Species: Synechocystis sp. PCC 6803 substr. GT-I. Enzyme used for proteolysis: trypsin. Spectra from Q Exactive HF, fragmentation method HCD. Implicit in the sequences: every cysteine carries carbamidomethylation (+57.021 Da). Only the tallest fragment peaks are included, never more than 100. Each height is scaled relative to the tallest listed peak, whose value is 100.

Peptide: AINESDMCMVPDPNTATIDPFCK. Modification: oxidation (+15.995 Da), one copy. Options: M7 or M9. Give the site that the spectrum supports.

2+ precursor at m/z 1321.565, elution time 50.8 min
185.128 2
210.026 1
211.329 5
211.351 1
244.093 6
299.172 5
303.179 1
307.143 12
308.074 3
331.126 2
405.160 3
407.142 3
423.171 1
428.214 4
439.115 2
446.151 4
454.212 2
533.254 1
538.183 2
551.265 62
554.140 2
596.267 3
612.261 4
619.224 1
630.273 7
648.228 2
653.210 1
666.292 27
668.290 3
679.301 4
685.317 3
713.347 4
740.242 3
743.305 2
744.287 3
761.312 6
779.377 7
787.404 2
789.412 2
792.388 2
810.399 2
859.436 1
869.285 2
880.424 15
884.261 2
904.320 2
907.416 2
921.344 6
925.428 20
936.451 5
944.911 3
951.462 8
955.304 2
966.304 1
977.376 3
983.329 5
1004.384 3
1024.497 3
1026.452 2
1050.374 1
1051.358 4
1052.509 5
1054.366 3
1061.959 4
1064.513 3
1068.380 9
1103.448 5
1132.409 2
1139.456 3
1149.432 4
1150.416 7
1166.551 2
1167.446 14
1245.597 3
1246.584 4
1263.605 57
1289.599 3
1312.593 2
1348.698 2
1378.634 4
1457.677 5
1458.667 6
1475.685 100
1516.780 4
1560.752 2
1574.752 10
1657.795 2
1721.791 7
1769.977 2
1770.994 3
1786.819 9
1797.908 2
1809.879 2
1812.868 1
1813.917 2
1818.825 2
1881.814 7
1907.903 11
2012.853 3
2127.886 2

It sits on M9: AINESDMCM[Oxidation]VPDPNTATIDPFCK. With the modification on M9 there is a fit to b7+ at 761.312, y15+ at 1721.791 and y16+ at 1881.814; with it on M7 there is not.

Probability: 0.99
Matched peaks: 185.13 b2+ | 244.09 NE internal | 299.17 b3+ | 307.14 y2+ | 308.07 CM[Oxidation] internal | 331.13 NES internal | 405.16 PFC internal | 407.14 CM[Oxidation]V internal | 428.21 b4+ | 439.12 MCM[Oxidation] internal | 446.15 NESD internal | 454.21 y3+ | 533.25 y4-H2O+ | 538.18 MCM[Oxidation]V internal | 551.27 y4+ | 554.14 DMCM[Oxidation] internal | 596.27 PDPNTA internal | 612.26 b6-H2O+ | 630.27 b6+ | 666.29 y5+ | 743.31 b7-H2O+ | 744.29 b7-NH3+ | 761.31 b7+ | 779.38 y6+ | 880.42 y7+ | 904.32 b8-NH3+ | 921.34 b8+ | 951.46 y8+ | 1004.38 b9-CH4SO+ | 1050.37 b9-H2O+ | 1051.36 b9-NH3+ | 1052.51 y9+ | 1068.38 b9+ | 1103.45 b10-CH4SO+ | 1139.46 a10+ | 1149.43 b10-H2O+ | 1150.42 b10-NH3+ | 1166.55 y10+ | 1167.45 b10+ | 1245.60 y11-H2O+ | 1246.58 y11-NH3+ | 1263.61 y11+ | 1378.63 y12+ | 1457.68 y13-H2O+ | 1458.67 y13-NH3+ | 1475.69 y13+ | 1574.75 y14+ | 1657.80 y15-CH4SO+ | 1721.79 y15+ | 1881.81 y16+ | 2012.85 y17+ | 2127.89 y18+